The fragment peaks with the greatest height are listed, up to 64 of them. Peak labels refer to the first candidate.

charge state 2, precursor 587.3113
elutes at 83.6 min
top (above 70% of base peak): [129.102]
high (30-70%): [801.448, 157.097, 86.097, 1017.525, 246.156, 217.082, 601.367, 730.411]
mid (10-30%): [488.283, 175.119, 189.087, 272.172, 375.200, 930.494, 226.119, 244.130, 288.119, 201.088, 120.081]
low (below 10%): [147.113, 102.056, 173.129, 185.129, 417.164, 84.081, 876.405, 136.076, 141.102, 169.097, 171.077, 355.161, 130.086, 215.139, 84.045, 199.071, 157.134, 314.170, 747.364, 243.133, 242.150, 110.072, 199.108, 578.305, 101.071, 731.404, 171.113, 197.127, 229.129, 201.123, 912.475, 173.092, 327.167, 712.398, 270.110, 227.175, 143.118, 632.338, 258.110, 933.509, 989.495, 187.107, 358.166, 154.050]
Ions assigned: y1 175.119, y2 246.156, y3 375.200, y4 488.283, y5 601.367, y6 730.411, y7 801.448, y8 930.494, y9 1017.525, b2 157.097, b3 244.130, y2-NH3 229.129, y6-H2O 712.398, y8-H2O 912.475, b3-H2O 226.119, b4-H2O 355.161, a2 129.102, parent-H2O(2+) 578.305, int(VS-H2O) 169.097, int(EA-CO) 173.092, int(VS) 187.107, int(SE-CO) 189.087, int(SE-H2O) 199.071, int(EA) 201.088, int(EI-CO) 215.139, int(SE) 217.082, int(IL) 227.175, int(EI) 243.133, int(SEA-H2O) 270.110, int(SEA) 288.119, int(AEI) 314.170, int(SEAE) 417.164, immonium E-H2O 84.045, immonium L/I 86.097, immonium E 102.056
Sequence: GVSEAEILEAR, 99%
Mods: none
Chemical formula: C49H84N14O19
Monoisotopic mass: 1172.6037 Da
Precursor mass error: +3.7 ppm
Backbone bonds with an ion: 9 of 10
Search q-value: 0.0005
Probably co-isolated: LALEDAEIGSR (2+), giving b2 185.129, y6 632.338, y7 747.364, y8 876.405, y9 989.495

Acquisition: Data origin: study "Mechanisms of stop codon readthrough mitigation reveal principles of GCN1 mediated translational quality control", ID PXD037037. The study covers Caenorhabditis elegans and Homo sapiens. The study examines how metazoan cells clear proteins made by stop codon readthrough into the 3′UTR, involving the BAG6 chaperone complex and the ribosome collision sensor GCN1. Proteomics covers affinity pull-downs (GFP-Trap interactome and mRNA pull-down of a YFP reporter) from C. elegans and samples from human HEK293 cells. Digestion was done with trypsin. These are HCD spectra acquired on Q Exactive HF.